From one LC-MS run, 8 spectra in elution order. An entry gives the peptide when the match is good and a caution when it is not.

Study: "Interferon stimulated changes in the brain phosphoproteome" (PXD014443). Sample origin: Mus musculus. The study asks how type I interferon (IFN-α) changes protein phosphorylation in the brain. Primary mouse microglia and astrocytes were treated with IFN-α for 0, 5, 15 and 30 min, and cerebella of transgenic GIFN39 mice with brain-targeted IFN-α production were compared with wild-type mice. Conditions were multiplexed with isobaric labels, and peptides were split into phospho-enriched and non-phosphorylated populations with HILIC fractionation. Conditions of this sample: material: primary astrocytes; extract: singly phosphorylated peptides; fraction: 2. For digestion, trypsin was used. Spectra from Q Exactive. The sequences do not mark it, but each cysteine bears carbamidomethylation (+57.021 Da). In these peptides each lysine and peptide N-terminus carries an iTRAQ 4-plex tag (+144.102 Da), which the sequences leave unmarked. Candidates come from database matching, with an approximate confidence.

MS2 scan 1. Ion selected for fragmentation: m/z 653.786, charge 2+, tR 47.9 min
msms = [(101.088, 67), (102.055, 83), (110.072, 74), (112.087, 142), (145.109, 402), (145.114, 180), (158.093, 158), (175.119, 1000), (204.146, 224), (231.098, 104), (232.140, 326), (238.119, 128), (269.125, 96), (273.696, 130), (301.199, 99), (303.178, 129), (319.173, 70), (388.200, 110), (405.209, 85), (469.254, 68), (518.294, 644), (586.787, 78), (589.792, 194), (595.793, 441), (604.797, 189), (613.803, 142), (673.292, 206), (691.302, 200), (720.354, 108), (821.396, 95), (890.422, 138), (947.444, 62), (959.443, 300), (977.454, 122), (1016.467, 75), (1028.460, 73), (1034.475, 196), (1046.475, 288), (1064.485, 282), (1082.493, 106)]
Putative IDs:
#1 SSS[Phospho]TSDITER (95%)
Peak annotations:
- 175.119: y1+
- 518.294: y4+
- 145.109: whole tag
- 232.140: b1+
- 204.146: a1+
- 691.302: b6-H3PO4+
- 1034.475: b9-H3PO4+
- 604.797: prec-H3PO4++
- 158.093: y1-NH3+
- 112.087: imm R-NH3
- 890.422: y8-H3PO4+
- 977.454: y9-H3PO4+
- 388.200: b3-H3PO4+
- 720.354: y6+
- 231.098: int. TE
- 821.396: y7+
- 405.209: y3+
- 102.055: imm E
- 319.173: b2+

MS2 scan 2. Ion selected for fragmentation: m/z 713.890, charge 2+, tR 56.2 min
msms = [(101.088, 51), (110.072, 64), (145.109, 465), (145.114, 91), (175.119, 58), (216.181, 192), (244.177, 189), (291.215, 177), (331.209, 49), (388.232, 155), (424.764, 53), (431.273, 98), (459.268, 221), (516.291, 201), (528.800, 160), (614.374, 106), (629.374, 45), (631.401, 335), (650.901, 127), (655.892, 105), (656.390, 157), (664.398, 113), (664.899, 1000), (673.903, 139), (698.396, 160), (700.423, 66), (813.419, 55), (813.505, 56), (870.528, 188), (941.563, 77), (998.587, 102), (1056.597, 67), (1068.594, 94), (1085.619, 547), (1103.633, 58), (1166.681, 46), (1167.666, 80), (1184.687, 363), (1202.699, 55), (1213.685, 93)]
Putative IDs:
#1 VSGAGLS[Phospho]PSRK (99%)
Peak annotations:
- 664.899: prec-H3PO4++
- 1085.619: y10-H3PO4+
- 145.109: whole tag
- 631.401: y4+
- 459.268: b4+
- 516.291: b5+
- 216.181: a1+
- 244.177: b1+
- 870.528: y7-H3PO4+
- 291.215: y1+
- 698.396: b7-H3PO4+
- 388.232: b3+
- 614.374: y4-NH3+
- 998.587: y9-H3PO4+
- 431.273: a4+
- 941.563: y8-H3PO4+
- 700.423: y5-H3PO4+
- 813.505: y6-H3PO4+
- 331.209: b2+
- 629.374: b6+

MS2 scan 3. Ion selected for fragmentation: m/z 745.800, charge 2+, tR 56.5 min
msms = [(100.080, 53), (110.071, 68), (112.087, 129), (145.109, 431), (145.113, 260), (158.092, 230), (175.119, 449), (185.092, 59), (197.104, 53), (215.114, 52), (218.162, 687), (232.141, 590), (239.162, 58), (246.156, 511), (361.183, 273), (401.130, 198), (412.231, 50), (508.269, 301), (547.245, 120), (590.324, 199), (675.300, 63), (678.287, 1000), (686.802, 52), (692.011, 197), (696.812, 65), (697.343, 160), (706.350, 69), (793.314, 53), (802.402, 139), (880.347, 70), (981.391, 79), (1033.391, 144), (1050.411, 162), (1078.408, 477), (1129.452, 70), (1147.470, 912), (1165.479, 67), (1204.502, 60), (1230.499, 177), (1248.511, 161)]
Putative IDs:
#1 TPS[Phospho]TSDMGEEGR (95%)
Peak annotations:
- 678.287: y6+
- 1147.470: y11-H3PO4+
- 218.162: a1+
- 232.141: y2+
- 246.156: b1+
- 175.119: y1+
- 145.109: whole tag
- 361.183: y3+
- 158.092: y1-NH3+
- 1050.411: y10-H3PO4+
- 112.087: imm R-NH3
- 547.245: y5+
- 981.391: y9+
- 880.347: y8+
- 696.812: prec-H3PO4++
- 793.314: y7+
- 215.114: y2-NH3+
- 412.231: b3-H3PO4+

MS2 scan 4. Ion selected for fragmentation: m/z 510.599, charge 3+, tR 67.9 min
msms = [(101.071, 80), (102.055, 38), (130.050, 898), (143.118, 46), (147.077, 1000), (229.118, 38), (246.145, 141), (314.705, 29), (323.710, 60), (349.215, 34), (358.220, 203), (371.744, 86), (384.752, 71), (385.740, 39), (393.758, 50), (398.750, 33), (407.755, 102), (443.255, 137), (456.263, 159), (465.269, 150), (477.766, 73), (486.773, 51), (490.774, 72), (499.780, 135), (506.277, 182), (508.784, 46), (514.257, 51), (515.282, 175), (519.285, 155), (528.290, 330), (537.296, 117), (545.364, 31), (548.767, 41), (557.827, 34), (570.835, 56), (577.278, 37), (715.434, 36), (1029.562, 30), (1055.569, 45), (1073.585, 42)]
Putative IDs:
#1 KQTS[Phospho]VDSGIVQ (65%)
#2 KQT[Phospho]SVDSGIVQ (35%)
Positional isomers that this scan does not fully resolve.
Peak annotations (first sequence):
- 147.077: y1+
- 130.050: y1-NH3+
- 358.220: b4-H3PO4++
- 465.269: b6-H3PO4++
- 246.145: y2+
- 537.296: b8-H3PO4++
- 407.755: b5-H3PO4++
- 101.071: imm Q
- 323.710: b3++
- 514.257: b6++
- 508.784: b7-H3PO4++
- 1073.585: b8-H3PO4+
- 548.767: b7-H2O++
- 229.118: y2-NH3+
- 577.278: b8-H2O++
- 715.434: b4-H3PO4+
- 545.364: b2+
- 314.705: b3-H2O++

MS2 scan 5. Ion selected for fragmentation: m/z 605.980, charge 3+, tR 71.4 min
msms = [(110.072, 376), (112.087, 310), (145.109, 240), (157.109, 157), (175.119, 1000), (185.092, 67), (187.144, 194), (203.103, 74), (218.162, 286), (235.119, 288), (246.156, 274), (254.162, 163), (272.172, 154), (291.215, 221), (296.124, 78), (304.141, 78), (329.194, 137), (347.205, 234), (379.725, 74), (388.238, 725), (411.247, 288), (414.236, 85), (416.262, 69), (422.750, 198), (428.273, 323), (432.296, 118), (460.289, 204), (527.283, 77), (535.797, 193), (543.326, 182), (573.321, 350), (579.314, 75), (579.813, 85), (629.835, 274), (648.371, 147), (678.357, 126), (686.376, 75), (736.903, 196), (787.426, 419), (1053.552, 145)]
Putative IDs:
#1 TTITSPES[Phospho]PHLPRR (99%)
Peak annotations:
- 175.119: y1+
- 388.238: y6++
- 110.072: imm H
- 573.321: prec-H3PO4+++
- 428.273: y3+
- 112.087: imm R-NH3
- 411.247: y3-NH3+
- 235.119: int. PH
- 218.162: a1+
- 246.156: b1+
- 629.835: y11-H3PO4++
- 145.109: whole tag
- 347.205: b2+
- 460.289: b3+
- 422.750: y7-H3PO4++
- 736.903: y13-H3PO4++
- 535.797: y9-H3PO4++
- 543.326: b4-H2O+
- 254.162: int. PR
- 157.109: y1-H2O+
- 648.371: b5+
- 329.194: b2-H2O+
- 432.296: a3+
- 579.813: y10-H3PO4++ isotope
- 579.314: y10-H3PO4++
- 686.376: y12-H3PO4++
- 379.725: y6-NH3++
- 185.092: int. SP

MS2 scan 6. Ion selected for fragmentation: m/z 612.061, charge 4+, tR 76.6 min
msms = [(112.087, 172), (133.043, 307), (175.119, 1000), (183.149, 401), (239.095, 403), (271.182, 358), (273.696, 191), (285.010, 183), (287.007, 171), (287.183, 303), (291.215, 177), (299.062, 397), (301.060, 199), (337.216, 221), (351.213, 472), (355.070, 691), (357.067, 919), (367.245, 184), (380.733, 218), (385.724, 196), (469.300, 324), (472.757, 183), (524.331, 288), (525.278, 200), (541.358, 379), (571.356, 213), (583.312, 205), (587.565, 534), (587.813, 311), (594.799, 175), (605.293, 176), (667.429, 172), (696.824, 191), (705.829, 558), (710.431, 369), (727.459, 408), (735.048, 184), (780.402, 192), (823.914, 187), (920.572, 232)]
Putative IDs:
#1 S[Phospho]KSQSSSSCSNPISVPLRR (65%)
#2 SKS[Phospho]QSSSSCSNPISVPLRR (30%)
Positional isomers that this scan does not fully resolve.
Peak annotations (first sequence):
- 175.119: y1+
- 705.829: b11-H3PO4++
- 587.565: prec-H3PO4++++
- 727.459: y6+
- 541.358: y4+
- 710.431: y6-NH3+
- 271.182: y4++
- 469.300: y8++
- 587.813: prec-H3PO4++++ isotope
- 133.043: imm C(cam)
- 287.183: b3-H3PO4++
- 524.331: y4-NH3+
- 920.572: y8-NH3+
- 525.278: b8-H3PO4++
- 780.402: y14++
- 823.914: y15++
- 367.245: int. PLR
- 605.293: b9-H3PO4++
- 112.087: imm R-NH3

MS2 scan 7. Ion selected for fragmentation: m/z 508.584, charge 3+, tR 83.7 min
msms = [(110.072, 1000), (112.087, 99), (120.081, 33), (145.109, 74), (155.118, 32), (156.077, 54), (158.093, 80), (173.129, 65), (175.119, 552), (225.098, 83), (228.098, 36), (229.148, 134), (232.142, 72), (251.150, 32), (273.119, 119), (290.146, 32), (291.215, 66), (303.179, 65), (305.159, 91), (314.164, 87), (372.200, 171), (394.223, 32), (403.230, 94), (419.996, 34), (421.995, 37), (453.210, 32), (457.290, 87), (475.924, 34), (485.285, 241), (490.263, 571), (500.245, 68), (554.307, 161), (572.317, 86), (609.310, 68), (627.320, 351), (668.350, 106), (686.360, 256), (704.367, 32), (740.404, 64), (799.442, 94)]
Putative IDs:
#1 SAS[Phospho]LSNLHSLDR (95%)
#2 SASLS[Phospho]NLHSLDR (5%)
Positional isomers that this scan does not fully resolve.
Peak annotations (first sequence):
- 110.072: imm H
- 490.263: y4+
- 175.119: y1+
- 627.320: y5+
- 686.360: b6-H3PO4+
- 485.285: b4-H3PO4+
- 372.200: b3-H3PO4+
- 273.119: y2-NH3+
- 112.087: imm R-NH3
- 799.442: b7-H3PO4+
- 403.230: y3+
- 305.159: y5-H2O++
- 314.164: y5++
- 572.317: b5-H3PO4+
- 225.098: int. HS
- 158.093: y1-NH3+
- 145.109: whole tag
- 232.142: b1+
- 609.310: y5-H2O+
- 303.179: b2+
- 740.404: y6+
- 475.924: prec-H3PO4+++
- 251.150: int. LH
- 453.210: int. HSLD
- 290.146: y2+

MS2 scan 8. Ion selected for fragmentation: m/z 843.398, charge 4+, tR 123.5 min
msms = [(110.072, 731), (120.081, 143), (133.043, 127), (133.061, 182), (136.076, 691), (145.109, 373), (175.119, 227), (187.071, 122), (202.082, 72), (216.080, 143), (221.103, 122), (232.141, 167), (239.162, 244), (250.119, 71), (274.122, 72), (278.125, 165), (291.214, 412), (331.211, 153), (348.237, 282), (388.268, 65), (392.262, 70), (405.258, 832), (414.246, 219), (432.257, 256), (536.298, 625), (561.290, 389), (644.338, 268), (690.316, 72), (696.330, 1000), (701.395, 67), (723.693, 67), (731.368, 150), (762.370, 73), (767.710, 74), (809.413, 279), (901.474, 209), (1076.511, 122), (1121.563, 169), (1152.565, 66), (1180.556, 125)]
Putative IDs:
#1 SVTPDSLGHT[Phospho]PPARGEEELSNYICMGGK (99%)
Peak annotations:
- 696.330: y5+
- 405.258: y3+
- 110.072: imm H
- 136.076: imm Y
- 536.298: y4+
- 291.214: y1+
- 561.290: b10-H3PO4++
- 145.109: whole tag
- 348.237: y2+
- 809.413: y6+
- 644.338: b5+
- 432.257: b3+
- 414.246: b3-H2O+
- 901.474: b8+
- 1121.563: b10-H3PO4+
- 232.141: b1+
- 331.211: b2+
- 731.368: b6+
- 133.043: imm C(cam)
- 1076.511: y18++
- 187.071: int. GE
- 274.122: int. IC
- 202.082: int. SN